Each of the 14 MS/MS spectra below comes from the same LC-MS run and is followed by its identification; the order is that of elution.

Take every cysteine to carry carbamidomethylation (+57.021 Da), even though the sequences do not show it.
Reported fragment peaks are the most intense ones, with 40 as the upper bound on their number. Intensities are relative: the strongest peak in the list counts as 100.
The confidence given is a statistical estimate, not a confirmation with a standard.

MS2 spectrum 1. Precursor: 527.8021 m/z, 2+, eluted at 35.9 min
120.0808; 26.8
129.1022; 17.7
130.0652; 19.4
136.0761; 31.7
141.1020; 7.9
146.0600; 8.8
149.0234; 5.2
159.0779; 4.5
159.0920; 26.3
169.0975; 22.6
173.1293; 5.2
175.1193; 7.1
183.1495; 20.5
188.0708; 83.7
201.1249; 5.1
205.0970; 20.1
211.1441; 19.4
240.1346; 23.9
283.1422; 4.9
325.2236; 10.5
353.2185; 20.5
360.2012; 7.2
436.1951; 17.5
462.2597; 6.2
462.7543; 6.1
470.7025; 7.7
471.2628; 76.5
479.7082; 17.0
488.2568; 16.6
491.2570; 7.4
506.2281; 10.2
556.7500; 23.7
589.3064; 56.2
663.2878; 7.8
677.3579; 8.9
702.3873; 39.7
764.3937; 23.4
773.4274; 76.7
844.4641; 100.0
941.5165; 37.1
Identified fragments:
175.1193 y1
360.2012 y3
488.2568 y4
589.3064 y5
702.3873 y6
773.4274 y7
844.4641 y8
941.5165 y9
471.2628 y9++
211.1441 b2
353.2185 b4
462.2597 y9-H2O++
183.1495 a2
325.2236 a4
141.1020 PA-CO internal
169.0975 PA internal
240.1346 PAA internal
Peptide call: LPAALTQGQR
Estimated confidence: very strong
Bond coverage: 8 of 9

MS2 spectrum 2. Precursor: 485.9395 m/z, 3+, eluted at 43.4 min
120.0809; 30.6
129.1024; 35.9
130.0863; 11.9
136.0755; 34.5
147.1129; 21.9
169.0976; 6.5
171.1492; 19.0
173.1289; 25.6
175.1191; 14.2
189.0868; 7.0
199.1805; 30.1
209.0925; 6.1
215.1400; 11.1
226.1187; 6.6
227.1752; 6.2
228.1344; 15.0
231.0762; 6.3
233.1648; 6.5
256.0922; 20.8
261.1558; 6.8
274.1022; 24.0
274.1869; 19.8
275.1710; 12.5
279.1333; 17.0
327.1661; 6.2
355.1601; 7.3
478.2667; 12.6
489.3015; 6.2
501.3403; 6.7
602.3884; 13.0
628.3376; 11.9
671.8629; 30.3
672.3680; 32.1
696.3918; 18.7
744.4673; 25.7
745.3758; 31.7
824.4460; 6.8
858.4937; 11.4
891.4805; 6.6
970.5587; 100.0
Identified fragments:
147.1129 y1
275.1710 y2
501.3403 y4
744.4673 y6
970.5587 y8
671.8629 y12++
129.1024 y1-H2O
130.0863 y1-NH3
256.0922 GDT-H2O internal
274.1022 GDT internal
696.3918 PEKDLL internal
672.3680 y12++ M+1
Peptide call: LGDTVPEKDLLQK
Estimated confidence: very strong
Bond coverage: 6 of 12

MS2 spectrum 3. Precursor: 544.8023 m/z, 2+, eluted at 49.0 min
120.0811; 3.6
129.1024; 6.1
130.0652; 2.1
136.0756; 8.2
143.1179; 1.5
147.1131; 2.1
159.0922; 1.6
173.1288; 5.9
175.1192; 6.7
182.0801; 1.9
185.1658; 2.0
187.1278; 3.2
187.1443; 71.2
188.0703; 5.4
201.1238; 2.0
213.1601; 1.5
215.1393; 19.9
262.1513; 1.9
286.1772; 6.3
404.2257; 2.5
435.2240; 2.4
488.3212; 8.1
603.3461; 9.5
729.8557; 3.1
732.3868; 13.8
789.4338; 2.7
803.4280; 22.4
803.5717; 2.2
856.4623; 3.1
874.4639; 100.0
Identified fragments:
175.1192 y1
262.1513 y2
488.3212 y4
603.3461 y5
732.3868 y6
803.4280 y7
874.4639 y8
215.1393 b2
286.1772 b3
187.1443 a2
173.1288 IS-CO internal
201.1238 IS internal
Peptide call: TIAAEDLISR
Estimated confidence: very strong
Bond coverage: 7 of 9

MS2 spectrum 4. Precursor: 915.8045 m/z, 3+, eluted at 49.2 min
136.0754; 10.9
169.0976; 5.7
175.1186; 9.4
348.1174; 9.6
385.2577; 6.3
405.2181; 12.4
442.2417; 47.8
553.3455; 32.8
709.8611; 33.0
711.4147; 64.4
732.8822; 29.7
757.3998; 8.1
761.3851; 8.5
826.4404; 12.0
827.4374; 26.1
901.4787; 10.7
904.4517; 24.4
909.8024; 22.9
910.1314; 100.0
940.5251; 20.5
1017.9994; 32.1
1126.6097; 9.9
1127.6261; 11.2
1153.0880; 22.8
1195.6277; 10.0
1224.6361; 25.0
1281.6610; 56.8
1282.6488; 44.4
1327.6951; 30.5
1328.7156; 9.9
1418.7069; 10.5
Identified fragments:
175.1186 y1
385.2577 y3
553.3455 y5
711.4147 y7
826.4404 y8
1224.6361 y12
1281.6610 y13
1418.7069 y14
709.8611 y14++
442.2417 b4
827.4374 b9
940.5251 b10
1126.6097 b12
1327.6951 b14
732.8822 b15++
761.3851 b16++
1017.9994 b21++
405.2181 b9-H2O++
1195.6277 b13-H2O
909.8024 precursor-H2O+++
910.1314 precursor-NH3+++
169.0976 PA internal
Peptide call: RAVDAGVSAISVSNHGGNNLDGTPAPIR
Estimated confidence: strong
Bond coverage: 12 of 27

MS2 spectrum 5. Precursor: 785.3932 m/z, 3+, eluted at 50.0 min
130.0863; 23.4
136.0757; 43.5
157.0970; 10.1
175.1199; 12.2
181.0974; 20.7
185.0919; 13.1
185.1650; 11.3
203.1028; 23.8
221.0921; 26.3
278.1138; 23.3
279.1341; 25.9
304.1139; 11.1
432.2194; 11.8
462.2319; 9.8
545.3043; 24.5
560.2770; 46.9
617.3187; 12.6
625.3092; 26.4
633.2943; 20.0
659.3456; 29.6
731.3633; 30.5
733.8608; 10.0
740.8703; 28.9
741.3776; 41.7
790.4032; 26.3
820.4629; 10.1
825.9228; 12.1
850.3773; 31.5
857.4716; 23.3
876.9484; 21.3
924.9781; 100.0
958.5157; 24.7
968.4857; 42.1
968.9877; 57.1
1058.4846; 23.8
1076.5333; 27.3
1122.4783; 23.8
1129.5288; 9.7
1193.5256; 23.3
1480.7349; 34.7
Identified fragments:
175.1199 y1
432.2194 y3
545.3043 y4
820.4629 y6
1480.7349 y14
740.8703 y14++
790.4032 y15++
825.9228 y16++
924.9781 y18++
968.4857 y19++
1076.5333 y21++
203.1028 b2
185.0919 b2-H2O
304.1139 SES internal
741.3776 y14++ M+1
968.9877 y19++ M+1
Peptide call: TTSESPTAVGSGTAATDKFLQER
Estimated confidence: strong
Bond coverage: 10 of 22

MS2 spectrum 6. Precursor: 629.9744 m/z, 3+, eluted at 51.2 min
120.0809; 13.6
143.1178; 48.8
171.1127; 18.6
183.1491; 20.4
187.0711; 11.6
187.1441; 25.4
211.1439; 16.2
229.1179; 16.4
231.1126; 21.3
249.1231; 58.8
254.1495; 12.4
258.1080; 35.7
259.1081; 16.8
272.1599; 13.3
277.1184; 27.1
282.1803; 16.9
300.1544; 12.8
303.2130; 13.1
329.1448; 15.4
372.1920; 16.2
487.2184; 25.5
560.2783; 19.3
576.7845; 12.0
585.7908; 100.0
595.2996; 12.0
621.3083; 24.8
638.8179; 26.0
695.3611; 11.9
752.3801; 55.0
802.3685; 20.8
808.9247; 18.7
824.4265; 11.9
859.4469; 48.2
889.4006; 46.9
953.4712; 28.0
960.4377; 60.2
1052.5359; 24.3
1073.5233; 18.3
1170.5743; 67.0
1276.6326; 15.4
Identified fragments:
802.3685 y8
889.4006 y9
960.4377 y10
1073.5233 y11
1170.5743 y12
585.7908 y12++
621.3083 y13++
277.1184 b2
576.7845 y12-H2O++
259.1081 b2-H2O
372.1920 b3-H2O
487.2184 b4-H2O
249.1231 a2
183.1491 PL-CO internal
187.0711 DA internal
211.1439 PL internal
229.1179 LD internal
258.1080 DAA internal
282.1803 APL internal
300.1544 LDA internal
329.1448 DAAA internal
120.0809 immonium F
Peptide call: EFLDAAAPLASGSHADSTK
Estimated confidence: strong
Bond coverage: 7 of 18
Likely also present: GITINISHVEYQTEKR, 3+, precursor 630.00. Ions: b2 171.1127, b3 272.1599, y2 303.2130, y6 824.4265, y7 953.4712, y8 1052.5359, y10 1276.6326

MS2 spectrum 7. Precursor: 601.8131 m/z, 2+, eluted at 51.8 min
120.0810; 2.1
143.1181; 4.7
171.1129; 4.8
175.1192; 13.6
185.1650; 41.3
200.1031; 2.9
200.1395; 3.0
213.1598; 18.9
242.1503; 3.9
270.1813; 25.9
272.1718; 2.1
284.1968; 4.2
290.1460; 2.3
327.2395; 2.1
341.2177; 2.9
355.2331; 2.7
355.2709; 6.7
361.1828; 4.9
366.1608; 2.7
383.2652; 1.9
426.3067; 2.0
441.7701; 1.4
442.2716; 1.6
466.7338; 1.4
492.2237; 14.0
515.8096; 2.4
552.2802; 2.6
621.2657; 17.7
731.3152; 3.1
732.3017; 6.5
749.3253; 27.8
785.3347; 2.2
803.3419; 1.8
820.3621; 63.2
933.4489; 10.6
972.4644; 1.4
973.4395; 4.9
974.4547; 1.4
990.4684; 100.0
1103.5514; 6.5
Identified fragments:
175.1192 y1
290.1460 y2
361.1828 y3
492.2237 y4
621.2657 y5
749.3253 y6
820.3621 y7
933.4489 y8
990.4684 y9
1103.5514 y10
552.2802 y10++
213.1598 b2
270.1813 b3
383.2652 b4
731.3152 y6-H2O
732.3017 y6-NH3
366.1608 y6-H2O++
803.3419 y7-NH3
972.4644 y9-H2O
973.4395 y9-NH3
185.1650 a2
355.2709 a4
143.1181 LG-CO internal
171.1129 LG internal
200.1031 AQ internal
242.1503 GLA internal
284.1968 LGL internal
355.2331 LGLA internal
Peptide call: VLGLAQEMADR
Estimated confidence: very strong
Bond coverage: 10 of 10

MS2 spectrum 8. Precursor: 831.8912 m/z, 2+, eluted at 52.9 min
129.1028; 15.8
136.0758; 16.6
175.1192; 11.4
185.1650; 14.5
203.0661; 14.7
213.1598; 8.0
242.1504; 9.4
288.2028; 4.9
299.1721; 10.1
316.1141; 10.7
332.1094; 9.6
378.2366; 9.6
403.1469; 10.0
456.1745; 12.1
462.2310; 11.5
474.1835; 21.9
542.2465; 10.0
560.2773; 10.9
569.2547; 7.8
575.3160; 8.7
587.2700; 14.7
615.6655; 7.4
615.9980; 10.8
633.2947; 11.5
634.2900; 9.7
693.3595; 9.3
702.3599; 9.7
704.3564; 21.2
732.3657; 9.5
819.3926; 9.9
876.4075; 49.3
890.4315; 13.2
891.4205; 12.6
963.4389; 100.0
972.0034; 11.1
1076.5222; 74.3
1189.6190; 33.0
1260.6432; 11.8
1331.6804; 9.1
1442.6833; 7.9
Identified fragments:
175.1192 y1
288.2028 y2
575.3160 y5
704.3564 y6
819.3926 y7
876.4075 y8
963.4389 y9
1076.5222 y10
1260.6432 y12
1331.6804 y13
203.0661 b2
332.1094 b3
403.1469 b4
474.1835 b5
587.2700 b6
456.1745 b5-H2O
569.2547 b6-H2O
316.1141 DEA internal
Peptide call: SDEAALLSGDEASELR
Estimated confidence: very strong
Bond coverage: 12 of 15

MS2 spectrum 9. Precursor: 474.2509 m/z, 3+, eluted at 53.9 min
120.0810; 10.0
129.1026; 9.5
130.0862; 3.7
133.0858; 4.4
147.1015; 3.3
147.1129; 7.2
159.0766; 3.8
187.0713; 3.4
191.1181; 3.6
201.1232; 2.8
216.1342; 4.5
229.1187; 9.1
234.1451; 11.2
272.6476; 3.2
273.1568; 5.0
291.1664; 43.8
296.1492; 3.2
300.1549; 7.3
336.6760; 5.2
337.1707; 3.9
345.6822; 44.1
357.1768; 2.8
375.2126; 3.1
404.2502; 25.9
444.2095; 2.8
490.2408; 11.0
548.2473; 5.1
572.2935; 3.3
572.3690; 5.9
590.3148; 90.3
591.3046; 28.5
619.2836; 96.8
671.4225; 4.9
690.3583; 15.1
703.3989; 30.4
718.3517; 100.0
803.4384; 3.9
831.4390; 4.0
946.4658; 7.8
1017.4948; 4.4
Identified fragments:
147.1129 y1
234.1451 y2
291.1664 y3
404.2502 y4
590.3148 y6
703.3989 y7
375.2126 b3
490.2408 b4
619.2836 b5
718.3517 b6
831.4390 b7
946.4658 b8
1017.4948 b9
129.1026 y1-H2O
130.0862 y1-NH3
216.1342 y2-H2O
273.1568 y3-H2O
191.1181 a2
690.3583 a6
803.4384 a7
159.0766 DA-CO internal
187.0713 DA internal
201.1232 EV-CO internal
229.1187 EV internal
300.1549 IDA internal
357.1768 DAIG internal
548.2473 FRDE internal
120.0810 immonium F
Peptide call: AFRDEVIDAIGSK
Estimated confidence: very strong
Bond coverage: 10 of 12

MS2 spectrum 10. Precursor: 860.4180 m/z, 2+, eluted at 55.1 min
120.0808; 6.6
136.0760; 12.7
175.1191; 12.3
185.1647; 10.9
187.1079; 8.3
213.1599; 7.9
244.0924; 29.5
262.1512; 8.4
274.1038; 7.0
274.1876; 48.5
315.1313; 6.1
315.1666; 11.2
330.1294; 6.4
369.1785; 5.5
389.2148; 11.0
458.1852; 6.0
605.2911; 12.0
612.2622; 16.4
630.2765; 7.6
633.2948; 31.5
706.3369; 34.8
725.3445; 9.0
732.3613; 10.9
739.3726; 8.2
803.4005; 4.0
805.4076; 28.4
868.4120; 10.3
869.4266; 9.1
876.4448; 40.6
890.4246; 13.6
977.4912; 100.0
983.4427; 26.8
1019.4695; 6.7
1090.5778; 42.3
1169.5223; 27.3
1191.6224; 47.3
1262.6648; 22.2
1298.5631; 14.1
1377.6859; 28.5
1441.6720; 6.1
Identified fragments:
175.1191 y1
274.1876 y2
389.2148 y3
605.2911 y5
706.3369 y6
805.4076 y7
876.4448 y8
977.4912 y9
1090.5778 y10
1191.6224 y11
1262.6648 y12
1377.6859 y13
244.0924 b3
458.1852 b5
630.2765 b7
612.2622 b7-H2O
725.3445 b8-H2O
330.1294 DVD internal
Peptide call: GADVDATITAVTTDDVR
Estimated confidence: strong
Bond coverage: 13 of 16

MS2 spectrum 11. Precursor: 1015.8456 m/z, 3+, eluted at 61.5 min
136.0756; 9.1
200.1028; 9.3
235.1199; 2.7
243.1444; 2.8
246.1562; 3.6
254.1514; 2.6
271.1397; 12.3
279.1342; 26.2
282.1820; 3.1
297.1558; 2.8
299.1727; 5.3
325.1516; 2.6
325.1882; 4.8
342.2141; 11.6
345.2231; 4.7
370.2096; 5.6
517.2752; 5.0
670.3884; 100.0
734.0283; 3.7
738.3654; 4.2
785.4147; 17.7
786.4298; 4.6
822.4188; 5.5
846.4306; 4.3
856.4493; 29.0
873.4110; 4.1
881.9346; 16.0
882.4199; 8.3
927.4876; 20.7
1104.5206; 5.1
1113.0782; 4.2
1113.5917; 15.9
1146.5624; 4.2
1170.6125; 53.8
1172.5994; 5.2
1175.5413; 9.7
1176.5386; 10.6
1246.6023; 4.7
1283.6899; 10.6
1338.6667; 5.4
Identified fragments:
246.1562 y2
345.2231 y3
670.3884 y6
785.4147 y7
856.4493 y8
927.4876 y9
1113.5917 y11
1170.6125 y12
1283.6899 y13
1338.6667 y28++
200.1028 b3
271.1397 b4
370.2096 b5
517.2752 b6
822.4188 b9
881.9346 b20++
1146.5624 b13-H2O
873.4110 b20-NH3++
243.1444 a4
342.2141 a5
235.1199 PH internal
299.1727 NAL internal
Peptide call: AGAAVFAPHPGTSIGGGENALGVSAADPVEVAR
Estimated confidence: strong
Bond coverage: 14 of 32

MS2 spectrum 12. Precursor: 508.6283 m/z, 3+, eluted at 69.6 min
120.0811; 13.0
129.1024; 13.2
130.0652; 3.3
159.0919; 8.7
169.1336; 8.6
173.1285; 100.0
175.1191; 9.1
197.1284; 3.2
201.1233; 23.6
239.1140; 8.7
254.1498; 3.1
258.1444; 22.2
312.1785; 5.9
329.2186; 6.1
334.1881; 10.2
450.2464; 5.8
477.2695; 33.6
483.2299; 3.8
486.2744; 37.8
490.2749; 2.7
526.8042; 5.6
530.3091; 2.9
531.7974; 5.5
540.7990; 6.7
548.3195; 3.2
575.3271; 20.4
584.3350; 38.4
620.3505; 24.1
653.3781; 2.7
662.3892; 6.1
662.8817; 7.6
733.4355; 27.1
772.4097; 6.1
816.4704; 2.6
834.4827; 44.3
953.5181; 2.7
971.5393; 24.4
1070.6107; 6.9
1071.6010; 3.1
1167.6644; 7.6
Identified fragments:
175.1191 y1
450.2464 y4
620.3505 y6
733.4355 y7
834.4827 y8
971.5393 y9
486.2744 y9++
1070.6107 y10
1167.6644 y11
584.3350 y11++
201.1233 b2
258.1444 b3
816.4704 y8-H2O
477.2695 y9-H2O++
526.8042 y10-H2O++
575.3271 y11-H2O++
653.3781 y13-H2O++
173.1285 a2
169.1336 VP-CO internal
197.1284 VP internal
239.1140 HT internal
254.1498 GVP internal
334.1881 PVH internal
548.3195 PVHTL internal
120.0811 immonium F
Peptide call: SLGVPVHTLLGGAFR
Estimated confidence: very strong
Bond coverage: 10 of 14

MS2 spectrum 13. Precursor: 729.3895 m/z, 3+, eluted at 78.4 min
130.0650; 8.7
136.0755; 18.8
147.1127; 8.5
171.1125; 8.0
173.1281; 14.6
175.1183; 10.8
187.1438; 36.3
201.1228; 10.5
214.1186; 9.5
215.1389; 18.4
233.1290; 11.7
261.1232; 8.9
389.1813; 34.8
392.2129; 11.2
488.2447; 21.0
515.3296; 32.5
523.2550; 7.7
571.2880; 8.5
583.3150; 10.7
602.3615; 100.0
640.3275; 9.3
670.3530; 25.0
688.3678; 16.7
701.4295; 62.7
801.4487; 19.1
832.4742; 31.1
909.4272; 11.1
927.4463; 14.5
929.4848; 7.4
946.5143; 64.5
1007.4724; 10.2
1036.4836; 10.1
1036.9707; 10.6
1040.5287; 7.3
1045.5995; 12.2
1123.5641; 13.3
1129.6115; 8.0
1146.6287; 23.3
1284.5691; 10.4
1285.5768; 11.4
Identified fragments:
175.1183 y1
515.3296 y5
602.3615 y6
701.4295 y7
832.4742 y8
946.5143 y9
1146.6287 y11
215.1389 b2
927.4463 b10
1040.5287 b11
929.4848 y9-NH3
1129.6115 y11-NH3
583.3150 b6-H2O
640.3275 b7-H2O
909.4272 b10-H2O
1123.5641 b12-H2O
187.1438 a2
171.1125 LG internal
173.1281 LS-CO internal
201.1228 LS internal
214.1186 VN internal
Peptide call: TLSADLGPDGITVNMVSGGLLR
Estimated confidence: very strong
Bond coverage: 9 of 21

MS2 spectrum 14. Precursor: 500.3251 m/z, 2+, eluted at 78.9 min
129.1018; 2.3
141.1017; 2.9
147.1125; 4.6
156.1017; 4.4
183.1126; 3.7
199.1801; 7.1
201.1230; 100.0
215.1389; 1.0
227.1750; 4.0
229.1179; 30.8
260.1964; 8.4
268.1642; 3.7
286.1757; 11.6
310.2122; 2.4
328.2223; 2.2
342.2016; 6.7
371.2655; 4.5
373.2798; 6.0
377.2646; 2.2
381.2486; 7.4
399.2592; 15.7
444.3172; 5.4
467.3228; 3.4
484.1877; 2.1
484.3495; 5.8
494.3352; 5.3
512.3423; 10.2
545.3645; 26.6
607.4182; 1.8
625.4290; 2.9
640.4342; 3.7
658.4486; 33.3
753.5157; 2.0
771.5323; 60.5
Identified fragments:
147.1125 y1
260.1964 y2
373.2798 y3
444.3172 y4
545.3645 y5
658.4486 y6
771.5323 y7
229.1179 b2
342.2016 b3
129.1018 y1-H2O
640.4342 y6-H2O
753.5157 y7-H2O
377.2646 y7-H2O++
201.1230 a2
199.1801 IL-CO internal
215.1389 LT internal
227.1750 IL internal
268.1642 LTA-H2O internal
286.1757 LTA internal
310.2122 LLT-H2O internal
328.2223 LLT internal
399.2592 LLTA internal
Peptide call: DILLTALLK
Estimated confidence: very strong
Bond coverage: 7 of 8

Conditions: The protease here was trypsin. Acquisition: HCD on Q Exactive.